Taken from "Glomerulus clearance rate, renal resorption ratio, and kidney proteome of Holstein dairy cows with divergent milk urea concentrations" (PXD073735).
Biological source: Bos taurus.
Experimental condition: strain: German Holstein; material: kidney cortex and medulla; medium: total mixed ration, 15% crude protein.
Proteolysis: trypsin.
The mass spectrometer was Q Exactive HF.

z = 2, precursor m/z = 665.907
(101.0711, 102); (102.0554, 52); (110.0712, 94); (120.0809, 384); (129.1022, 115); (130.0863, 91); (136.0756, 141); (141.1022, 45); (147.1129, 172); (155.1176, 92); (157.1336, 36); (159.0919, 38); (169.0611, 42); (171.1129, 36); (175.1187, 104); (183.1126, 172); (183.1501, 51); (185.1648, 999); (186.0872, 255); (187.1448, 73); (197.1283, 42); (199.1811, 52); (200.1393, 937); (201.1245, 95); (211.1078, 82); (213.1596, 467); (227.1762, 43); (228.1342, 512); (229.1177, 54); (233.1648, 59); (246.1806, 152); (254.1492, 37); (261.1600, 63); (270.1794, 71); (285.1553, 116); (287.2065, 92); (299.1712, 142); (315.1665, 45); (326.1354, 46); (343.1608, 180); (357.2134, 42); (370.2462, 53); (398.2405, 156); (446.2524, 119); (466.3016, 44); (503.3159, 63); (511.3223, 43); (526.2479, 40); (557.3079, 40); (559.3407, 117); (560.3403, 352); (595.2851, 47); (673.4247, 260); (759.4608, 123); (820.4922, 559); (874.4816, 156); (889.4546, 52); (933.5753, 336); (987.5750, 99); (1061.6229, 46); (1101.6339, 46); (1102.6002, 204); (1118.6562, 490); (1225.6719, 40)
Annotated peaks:
| m/z | ion |
|---|---|
| 101.07 | imm(Q) |
| 120.08 | imm(F) |
| 129.10 | y1-H2O |
| 130.09 | y1-NH3 |
| 147.11 | y1 |
| 171.11 | int(LG) |
| 183.11 | int(SI-H2O) |
| 185.16 | a2 |
| 186.09 | int(GQ) |
| 201.12 | int(SI) |
| 213.16 | b2 |
| 233.16 | int(IF-CO) |
| 246.18 | y2 |
| 261.16 | int(IF) |
| 270.18 | b3 |
| 285.16 | int(VGQ) |
| 299.17 | int(GQI) |
| 315.17 | int(LGGS) |
| 357.21 | int(GSIV) |
| 370.25 | a4 |
| 398.24 | b4 |
| 503.32 | y5 |
| 511.32 | b5 |
| 560.34 | y6 |
| 673.42 | y7 |
| 820.49 | y8 |
| 933.58 | y9 |
| 1061.62 | y10 |
| 1101.63 | y11-NH3 |
| 1118.66 | y11 |
Leading candidate: LVGQIFLGGSIVK
Probability: 99%
Mods: none | Calculated mass: 1329.8020 Da | Explained intensity: 60% | Bond coverage: 9 of 12 | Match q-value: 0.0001 | From protein: Methanethiol oxidase (SELENBP1, Q2KJ32) | Order taken from the database: L1-V2, G9-I11
Probable co-eluting peptide: NLDLDSIIAEVK (2+, m/z 665.37): b2 228.13, b3 343.16, y5 559.34, y7 759.46, y8 874.48, y9 987.58, y10 1102.60